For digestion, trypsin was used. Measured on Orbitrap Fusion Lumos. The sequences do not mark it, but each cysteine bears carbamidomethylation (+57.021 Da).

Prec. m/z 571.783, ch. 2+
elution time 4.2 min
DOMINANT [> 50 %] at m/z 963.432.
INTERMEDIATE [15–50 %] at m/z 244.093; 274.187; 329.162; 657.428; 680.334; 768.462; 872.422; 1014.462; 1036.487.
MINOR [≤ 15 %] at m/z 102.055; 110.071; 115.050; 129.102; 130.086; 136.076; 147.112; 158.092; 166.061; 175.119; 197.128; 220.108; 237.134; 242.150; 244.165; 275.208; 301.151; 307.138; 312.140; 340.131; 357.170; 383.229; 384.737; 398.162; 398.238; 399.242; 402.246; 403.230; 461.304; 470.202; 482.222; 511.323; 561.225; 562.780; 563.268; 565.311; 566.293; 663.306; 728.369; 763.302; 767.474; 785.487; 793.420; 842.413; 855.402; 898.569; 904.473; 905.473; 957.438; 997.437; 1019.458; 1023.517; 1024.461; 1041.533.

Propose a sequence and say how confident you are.
KGDNYYLNR
Estimated probability: 99%
Could also be: nothing close

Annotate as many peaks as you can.
175.119 (y1), 402.246 (y3), 565.311 (y4), 728.369 (y5), 842.413 (y6), 957.438 (y7), 1014.462 (y8), 301.151 (b3), 158.092 (y1-NH3), 997.437 (y8-NH3), 398.162 (b4-NH3), 561.225 (b5-NH3), 562.780 (p-H2O²⁺), 563.268 (p-NH3²⁺), 136.076 (imm Y)

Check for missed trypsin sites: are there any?
Missed cleavages: 1; C-terminal to K1.

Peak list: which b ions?
b3.